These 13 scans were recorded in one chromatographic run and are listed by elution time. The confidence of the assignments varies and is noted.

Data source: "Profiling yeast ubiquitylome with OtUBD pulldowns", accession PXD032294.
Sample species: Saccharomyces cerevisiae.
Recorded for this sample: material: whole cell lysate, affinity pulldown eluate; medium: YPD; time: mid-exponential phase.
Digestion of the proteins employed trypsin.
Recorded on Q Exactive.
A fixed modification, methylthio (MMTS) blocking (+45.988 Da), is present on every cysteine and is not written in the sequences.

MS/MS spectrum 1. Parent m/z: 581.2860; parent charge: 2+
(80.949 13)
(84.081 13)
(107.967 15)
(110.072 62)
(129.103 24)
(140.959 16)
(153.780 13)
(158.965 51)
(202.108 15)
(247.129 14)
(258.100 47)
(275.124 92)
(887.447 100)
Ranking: {"HHPENEASIK": "uncertain, 60%", "another sequence or form": "uncertain, 40%"}
Assignments: {"imm(K-NH3)": 84.081, "imm(H)": 110.072, "y1-H2O": 129.103, "a2": 247.129, "b2": 275.124, "y8": 887.447}

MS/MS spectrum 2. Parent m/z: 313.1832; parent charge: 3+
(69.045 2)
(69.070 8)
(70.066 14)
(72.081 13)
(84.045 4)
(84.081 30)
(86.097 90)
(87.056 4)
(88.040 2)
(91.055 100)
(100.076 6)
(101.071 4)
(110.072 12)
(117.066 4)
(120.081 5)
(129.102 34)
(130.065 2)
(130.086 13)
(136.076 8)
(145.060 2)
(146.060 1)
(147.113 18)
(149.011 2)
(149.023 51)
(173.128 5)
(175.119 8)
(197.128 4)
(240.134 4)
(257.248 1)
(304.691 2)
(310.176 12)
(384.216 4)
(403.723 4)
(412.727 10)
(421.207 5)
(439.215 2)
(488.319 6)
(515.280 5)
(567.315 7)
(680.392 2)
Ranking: {"IGSLKEYK": "secure, 99%"}
Modified residues: none | Calculated monoisotopic mass: 936.5280 Da | Mass error: -0.3 ppm | Share of listed intensity explained: 48% | Protein match: Presequence translocated-associated motor subunit PAM17, mitochondrial (PAM17, P36147)
Assignments: {"imm(E-H2O)": 84.045, "imm(K-NH3)": 84.081, "imm(L/I)": 86.097, "y1-H2O": 129.102, "y1-NH3": 130.086, "imm(Y)": 136.076, "y1": 147.113, "b3-H2O": 240.134, "y2": 310.176, "y6++": 384.216, "y7-H2O++": 403.723, "y7++": 412.727, "y3-H2O": 421.207, "y3": 439.215, "y4": 567.315, "y5": 680.392}

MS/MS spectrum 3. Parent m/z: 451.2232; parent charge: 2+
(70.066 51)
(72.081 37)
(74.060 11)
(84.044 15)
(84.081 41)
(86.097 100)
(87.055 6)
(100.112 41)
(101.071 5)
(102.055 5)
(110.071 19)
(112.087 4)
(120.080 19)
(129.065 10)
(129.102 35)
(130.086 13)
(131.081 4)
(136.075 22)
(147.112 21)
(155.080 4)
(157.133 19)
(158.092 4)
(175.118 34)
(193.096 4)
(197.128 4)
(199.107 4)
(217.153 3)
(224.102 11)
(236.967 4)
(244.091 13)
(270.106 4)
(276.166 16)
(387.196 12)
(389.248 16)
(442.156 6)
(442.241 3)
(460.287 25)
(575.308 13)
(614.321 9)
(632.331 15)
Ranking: {"[-17.0265]-QSAGDALTR": "secure, 99%"}
Modified residues: cyclisation to pyroglutamate on the N-terminus | Calculated monoisotopic mass: 900.4301 Da | Mass error: +1.9 ppm | Share of listed intensity explained: 44% | Protein match: Sulfite reductase [NADPH] subunit beta (MET5, P47169)
Assignments: {"imm(T)": 74.060, "a1": 84.044, "imm(L/I)": 86.097, "imm(Q)": 101.071, "imm(R-NH3)": 112.087, "y1-NH3": 158.092, "y1": 175.118, "internal-AGD": 244.091, "b3": 270.106, "y2": 276.166, "y8-NH3++": 387.196, "y3": 389.248, "b5": 442.156, "y4": 460.287, "y5": 575.308, "y6-H2O": 614.321, "y6": 632.331}

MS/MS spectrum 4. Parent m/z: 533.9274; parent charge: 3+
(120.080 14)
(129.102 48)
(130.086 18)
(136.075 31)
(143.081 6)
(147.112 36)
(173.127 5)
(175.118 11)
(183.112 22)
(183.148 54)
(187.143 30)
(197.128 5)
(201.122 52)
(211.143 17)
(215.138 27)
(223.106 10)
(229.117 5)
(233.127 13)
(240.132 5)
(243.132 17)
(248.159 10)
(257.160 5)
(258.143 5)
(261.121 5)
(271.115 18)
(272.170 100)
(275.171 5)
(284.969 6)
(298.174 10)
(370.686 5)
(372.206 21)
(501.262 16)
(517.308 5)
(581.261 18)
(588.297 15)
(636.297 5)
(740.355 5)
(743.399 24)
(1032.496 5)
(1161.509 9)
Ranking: {"EVPISYDAHSPEQK": "probable, 90%"}
Modified residues: none | Calculated monoisotopic mass: 1598.7577 Da | Mass error: +1.7 ppm | Share of listed intensity explained: 38% | Protein match: SAGA complex/NuA4 acetyltransferase complex subunit TRA1 (TRA1, P38811)
Assignments: {"y1-H2O": 129.102, "y1-NH3": 130.086, "imm(Y)": 136.075, "y1": 147.112, "a2": 201.122, "b2": 229.117, "y2-H2O": 257.160, "y2-NH3": 258.143, "y2": 275.171, "a3": 298.174, "y4": 501.262, "y10++": 581.261, "y5": 588.297, "y10": 1161.509}

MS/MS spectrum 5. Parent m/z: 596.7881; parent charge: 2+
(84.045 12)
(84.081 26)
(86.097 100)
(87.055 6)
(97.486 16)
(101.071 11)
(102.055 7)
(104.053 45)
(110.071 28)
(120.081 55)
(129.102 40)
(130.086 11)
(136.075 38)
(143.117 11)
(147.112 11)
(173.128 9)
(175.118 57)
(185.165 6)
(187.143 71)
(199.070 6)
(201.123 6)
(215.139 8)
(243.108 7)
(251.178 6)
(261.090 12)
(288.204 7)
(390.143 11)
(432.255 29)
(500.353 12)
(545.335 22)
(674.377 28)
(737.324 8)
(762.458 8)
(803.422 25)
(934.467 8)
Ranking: {"[-17.0265]-QFMEELKER": "secure, 99%"}
Modified residues: cyclisation to pyroglutamate on the N-terminus | Calculated monoisotopic mass: 1191.5594 Da | Mass error: +1.9 ppm | Share of listed intensity explained: 59% | Protein match: Cell division control protein 3 (CDC3, P32457)
Assignments: {"a1": 84.045, "imm(K-NH3)": 84.081, "imm(L/I)": 86.097, "imm(Q)": 101.071, "imm(E)": 102.055, "imm(M)": 104.053, "imm(F)": 120.081, "y1": 175.118, "internal-ME": 261.090, "b3": 390.143, "y3": 432.255, "y4": 545.335, "y5": 674.377, "y6": 803.422, "y7": 934.467}

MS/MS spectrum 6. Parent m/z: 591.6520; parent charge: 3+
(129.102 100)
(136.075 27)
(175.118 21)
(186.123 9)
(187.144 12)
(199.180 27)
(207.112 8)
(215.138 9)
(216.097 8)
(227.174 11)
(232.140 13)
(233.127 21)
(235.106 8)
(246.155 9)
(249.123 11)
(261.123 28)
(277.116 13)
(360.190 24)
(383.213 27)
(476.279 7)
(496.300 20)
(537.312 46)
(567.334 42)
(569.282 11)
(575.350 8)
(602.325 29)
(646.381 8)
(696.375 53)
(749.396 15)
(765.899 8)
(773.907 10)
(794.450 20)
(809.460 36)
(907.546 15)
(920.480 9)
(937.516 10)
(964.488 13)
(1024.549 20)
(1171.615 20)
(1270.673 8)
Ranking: {"GGKPYVFSQLEAIHAR": "secure, 99%"}
Modified residues: none | Calculated monoisotopic mass: 1771.9370 Da | Mass error: -1.6 ppm | Share of listed intensity explained: 57% | Protein match: Leucine aminopeptidase 2 (LAP2, Q10740)
Assignments: {"imm(Y)": 136.075, "y1": 175.118, "internal-GK": 186.123, "internal-FS-CO": 207.112, "internal-SQ": 216.097, "internal-PY-CO": 233.127, "internal-FS": 235.106, "y2": 246.155, "internal-PY": 261.123, "internal-PYV": 360.190, "y3": 383.213, "y4": 496.300, "y5": 567.334, "b6": 602.325, "y6": 696.375, "b7": 749.396, "y13++": 765.899, "y7": 809.460, "y8": 937.516, "b9": 964.488, "y9": 1024.549, "y10": 1171.615}

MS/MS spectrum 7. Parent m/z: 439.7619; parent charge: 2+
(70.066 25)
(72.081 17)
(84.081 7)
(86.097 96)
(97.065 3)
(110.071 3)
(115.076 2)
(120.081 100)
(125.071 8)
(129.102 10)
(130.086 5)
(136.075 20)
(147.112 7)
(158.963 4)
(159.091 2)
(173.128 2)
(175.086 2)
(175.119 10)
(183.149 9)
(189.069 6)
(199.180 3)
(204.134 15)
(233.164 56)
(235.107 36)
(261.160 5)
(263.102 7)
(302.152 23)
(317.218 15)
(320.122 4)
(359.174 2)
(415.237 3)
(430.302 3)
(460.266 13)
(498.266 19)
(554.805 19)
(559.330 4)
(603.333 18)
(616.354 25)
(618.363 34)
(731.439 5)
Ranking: {"FIGMIIGK": "secure, 99%"}
Modified residues: none | Calculated monoisotopic mass: 877.5095 Da | Mass error: -0.3 ppm | Share of listed intensity explained: 59% | Protein match: E3 ubiquitin-protein ligase TOM1 (TOM1, Q03280)
Assignments: {"imm(K-NH3)": 84.081, "imm(L/I)": 86.097, "imm(F)": 120.081, "y1-H2O": 129.102, "y1-NH3": 130.086, "y1": 147.112, "internal-GM": 189.069, "y2": 204.134, "a2": 233.164, "b2": 261.160, "internal-IGM": 302.152, "y3": 317.218, "internal-IGMI": 415.237, "y4": 430.302, "y6": 618.363}

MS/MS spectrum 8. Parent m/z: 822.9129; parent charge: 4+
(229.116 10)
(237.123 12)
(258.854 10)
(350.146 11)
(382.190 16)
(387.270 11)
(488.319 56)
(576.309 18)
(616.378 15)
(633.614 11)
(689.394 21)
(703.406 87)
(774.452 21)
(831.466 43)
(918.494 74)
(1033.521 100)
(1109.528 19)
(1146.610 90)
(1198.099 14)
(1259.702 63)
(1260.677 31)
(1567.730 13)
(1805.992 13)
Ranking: {"ESKPTHTIDSNDELPDHLLIDSGASQTLVR": "probable, 90%"}
Modified residues: none | Calculated monoisotopic mass: 3287.6270 Da | Mass error: -1.4 ppm | Share of listed intensity explained: 86%
Assignments: {"internal-PDH": 350.146, "b7-H2O++": 382.190, "y3": 387.270, "y4": 488.319, "internal-PDHLL": 576.309, "y5": 616.378, "internal-PDHLLI": 689.394, "y6": 703.406, "y7": 774.452, "y8": 831.466, "y9": 918.494, "y10": 1033.521, "y11": 1146.610, "y22++": 1198.099, "y12": 1259.702, "b14": 1567.730}

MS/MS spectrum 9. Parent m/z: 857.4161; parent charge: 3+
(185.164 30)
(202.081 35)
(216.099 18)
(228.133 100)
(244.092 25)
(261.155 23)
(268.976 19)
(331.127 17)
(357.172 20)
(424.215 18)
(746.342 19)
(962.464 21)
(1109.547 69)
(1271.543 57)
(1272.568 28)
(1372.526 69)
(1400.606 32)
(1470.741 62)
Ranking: {"INESWQDNITFIADKEEIYNK": "probable, 90%"}
Modified residues: none | Calculated monoisotopic mass: 2569.2336 Da | Mass error: -2.8 ppm | Share of listed intensity explained: 54% | Protein match: Vacuolar protein sorting-associated protein 52 (VPS52, P39904)
Assignments: {"internal-NE-CO": 216.099, "b2": 228.133, "internal-NE": 244.092, "y2": 261.155, "b3": 357.172, "y3": 424.215, "y16-NH3++": 962.464, "y9": 1109.547, "y12": 1470.741}

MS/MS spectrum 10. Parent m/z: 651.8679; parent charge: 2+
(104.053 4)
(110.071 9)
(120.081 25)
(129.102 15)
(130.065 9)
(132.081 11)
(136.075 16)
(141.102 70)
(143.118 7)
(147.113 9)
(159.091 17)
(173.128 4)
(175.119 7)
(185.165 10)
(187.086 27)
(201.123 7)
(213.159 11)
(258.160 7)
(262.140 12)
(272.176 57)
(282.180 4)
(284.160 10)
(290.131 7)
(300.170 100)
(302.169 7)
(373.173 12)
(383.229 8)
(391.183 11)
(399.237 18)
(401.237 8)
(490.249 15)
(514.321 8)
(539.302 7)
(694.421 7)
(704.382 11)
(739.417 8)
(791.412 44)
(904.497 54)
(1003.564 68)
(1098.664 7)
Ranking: {"LWVLSTLVEDK": "secure, 99%"}
Modified residues: none | Calculated monoisotopic mass: 1301.7231 Da | Mass error: -1.4 ppm | Share of listed intensity explained: 65% | Protein match: SED5-binding protein 2 (SFB2, P53953)
Assignments: {"y1-H2O": 129.102, "y1": 147.113, "imm(W)": 159.091, "internal-LS-CO": 173.128, "internal-VL-CO": 185.165, "internal-LS": 201.123, "internal-VL": 213.159, "y2": 262.140, "a2": 272.176, "b2": 300.170, "y5++": 302.169, "y3-H2O": 373.173, "y3": 391.183, "b3": 399.237, "internal-VLST": 401.237, "y4": 490.249, "y6": 704.382, "y7": 791.412, "y8": 904.497, "y9": 1003.564}

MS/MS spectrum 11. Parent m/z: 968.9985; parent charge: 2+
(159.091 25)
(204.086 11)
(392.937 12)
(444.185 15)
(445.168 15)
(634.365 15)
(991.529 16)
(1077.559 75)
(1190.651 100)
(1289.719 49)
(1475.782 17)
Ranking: {"QAFDWVLSNIEAQFLR": "probable, 90%"}
Modified residues: none | Calculated monoisotopic mass: 1935.9843 Da | Mass error: -1.0 ppm | Share of listed intensity explained: 89% | Protein match: DNA-directed RNA polymerase II subunit RPB1 (RPO21, P04050)
Assignments: {"imm(W)": 159.091, "b4-H2O": 444.185, "b4-NH3": 445.168, "y5": 634.365, "y9": 1077.559, "y10": 1190.651, "y11": 1289.719, "y12": 1475.782}

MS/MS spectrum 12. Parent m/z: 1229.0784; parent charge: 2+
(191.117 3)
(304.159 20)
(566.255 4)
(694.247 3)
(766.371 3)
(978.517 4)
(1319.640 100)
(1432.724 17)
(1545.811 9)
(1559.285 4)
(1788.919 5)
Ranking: {"AFMDGFNELIPEDLVTVFDER": "probable, 90%"}
Modified residues: none | Calculated monoisotopic mass: 2456.1570 Da | Mass error: -6.0 ppm | Share of listed intensity explained: 93% | Protein match: E3 ubiquitin-protein ligase RSP5 (RSP5, P39940)
Assignments: {"a2": 191.117, "y2": 304.159, "y4": 566.255, "y6": 766.371, "y8": 978.517, "y11": 1319.640, "y12": 1432.724, "y13": 1545.811}

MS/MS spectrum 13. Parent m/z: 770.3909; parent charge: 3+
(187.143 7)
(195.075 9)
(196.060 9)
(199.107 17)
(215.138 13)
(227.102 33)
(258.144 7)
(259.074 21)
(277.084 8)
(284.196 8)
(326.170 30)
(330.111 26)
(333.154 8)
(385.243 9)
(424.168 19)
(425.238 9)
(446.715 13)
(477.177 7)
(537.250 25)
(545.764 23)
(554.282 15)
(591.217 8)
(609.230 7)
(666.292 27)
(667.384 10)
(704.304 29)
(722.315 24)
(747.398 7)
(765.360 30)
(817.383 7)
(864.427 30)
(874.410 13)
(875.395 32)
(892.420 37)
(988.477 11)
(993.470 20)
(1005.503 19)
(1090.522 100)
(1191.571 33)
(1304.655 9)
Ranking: {"EM[+15.9949]AFNLLGLLTPEVVELCQK": "secure, 99%"}
Modified residues: oxidation on M2 | Calculated monoisotopic mass: 2308.1517 Da | Mass error: -0.4 ppm | Share of listed intensity explained: 94% | Protein match: Fatty acid synthase subunit alpha (FAS2, P19097)
Assignments: {"internal-LT-CO": 187.143, "internal-TP": 199.107, "internal-LT": 215.138, "internal-PE": 227.102, "y2-NH3": 258.144, "b2-H2O": 259.074, "b2": 277.084, "internal-LLG": 284.196, "internal-PEV": 326.170, "b3-H2O": 330.111, "internal-AFN": 333.154, "internal-GLLT": 385.243, "y3": 424.168, "internal-PEVV": 425.238, "b4-H2O": 477.177, "y4": 537.250, "y9++": 545.764, "internal-PEVVE": 554.282, "b5-H2O": 591.217, "b5": 609.230, "y5": 666.292, "b6-H2O": 704.304, "b6": 722.315, "y6": 765.360, "b7-H2O": 817.383, "y7": 864.427, "b8-H2O": 874.410, "b8-NH3": 875.395, "b8": 892.420, "b9-NH3": 988.477, "y8": 993.470, "b9": 1005.503, "y9": 1090.522, "y10": 1191.571, "y11": 1304.655}